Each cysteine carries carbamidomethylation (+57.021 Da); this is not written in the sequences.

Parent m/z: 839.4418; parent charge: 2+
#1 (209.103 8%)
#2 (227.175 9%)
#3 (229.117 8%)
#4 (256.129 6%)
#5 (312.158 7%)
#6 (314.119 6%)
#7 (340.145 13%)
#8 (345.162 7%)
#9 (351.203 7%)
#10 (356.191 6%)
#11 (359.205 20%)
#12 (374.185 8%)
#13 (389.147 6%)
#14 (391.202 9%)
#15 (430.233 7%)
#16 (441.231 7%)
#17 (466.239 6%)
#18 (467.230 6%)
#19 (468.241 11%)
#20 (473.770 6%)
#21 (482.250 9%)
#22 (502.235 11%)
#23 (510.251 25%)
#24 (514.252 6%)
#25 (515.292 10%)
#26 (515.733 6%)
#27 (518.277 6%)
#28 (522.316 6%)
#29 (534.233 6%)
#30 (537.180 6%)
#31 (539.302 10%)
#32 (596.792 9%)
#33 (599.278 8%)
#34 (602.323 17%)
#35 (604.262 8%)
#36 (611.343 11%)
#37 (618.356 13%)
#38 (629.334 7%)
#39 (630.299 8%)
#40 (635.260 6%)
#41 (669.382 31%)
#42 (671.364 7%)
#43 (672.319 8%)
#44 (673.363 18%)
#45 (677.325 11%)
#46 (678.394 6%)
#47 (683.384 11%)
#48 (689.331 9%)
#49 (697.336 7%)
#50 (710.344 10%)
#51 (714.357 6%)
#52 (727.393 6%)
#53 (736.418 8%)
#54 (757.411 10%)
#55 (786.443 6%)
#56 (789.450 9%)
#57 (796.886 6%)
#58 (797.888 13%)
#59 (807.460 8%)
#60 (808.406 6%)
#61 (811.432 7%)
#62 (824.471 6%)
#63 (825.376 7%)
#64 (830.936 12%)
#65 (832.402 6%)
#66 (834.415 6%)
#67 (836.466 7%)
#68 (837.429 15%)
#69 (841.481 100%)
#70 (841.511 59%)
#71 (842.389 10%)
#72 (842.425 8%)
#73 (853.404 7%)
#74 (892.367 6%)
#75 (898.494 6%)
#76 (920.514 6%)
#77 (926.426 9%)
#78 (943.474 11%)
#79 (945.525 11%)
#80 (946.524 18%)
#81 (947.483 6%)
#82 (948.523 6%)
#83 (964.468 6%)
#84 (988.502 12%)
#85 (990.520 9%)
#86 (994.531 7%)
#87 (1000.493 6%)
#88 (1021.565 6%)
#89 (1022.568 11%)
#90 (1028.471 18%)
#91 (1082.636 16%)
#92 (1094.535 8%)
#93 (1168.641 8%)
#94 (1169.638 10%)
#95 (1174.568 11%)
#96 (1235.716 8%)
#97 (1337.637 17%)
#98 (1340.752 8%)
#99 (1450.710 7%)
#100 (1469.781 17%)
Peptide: AHMGIFTELGVLYAR, probability 0.90
PTMs: none; Molecular formula: C77H120N20O20S; Calculated mass: 1676.8708 Da; Precursor error: -1.1 ppm; Explained intensity: 11%; Bond coverage: 6 of 14; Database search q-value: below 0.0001; Precursor neutral mass: 1676.869 Da; Order not shown by the fragments: A1-H2, G4-I5, E8-L9, G10-R15
Fragment annotation:
510.251,b5
1469.781,y13
340.145,b3
830.936,precursor-NH3++
1169.638,y10 isotope
1168.641,y10
209.103,b2
678.394,y6
920.514,y8
1021.565,y9
1000.493,b9

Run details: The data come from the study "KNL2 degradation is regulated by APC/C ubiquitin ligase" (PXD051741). The material is from Arabidopsis thaliana. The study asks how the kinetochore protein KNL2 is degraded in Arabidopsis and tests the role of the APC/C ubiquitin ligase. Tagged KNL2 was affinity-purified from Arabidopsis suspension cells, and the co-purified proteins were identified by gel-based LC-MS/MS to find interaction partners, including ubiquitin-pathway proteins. Enzyme used for proteolysis: trypsin. These spectra were measured on maXis.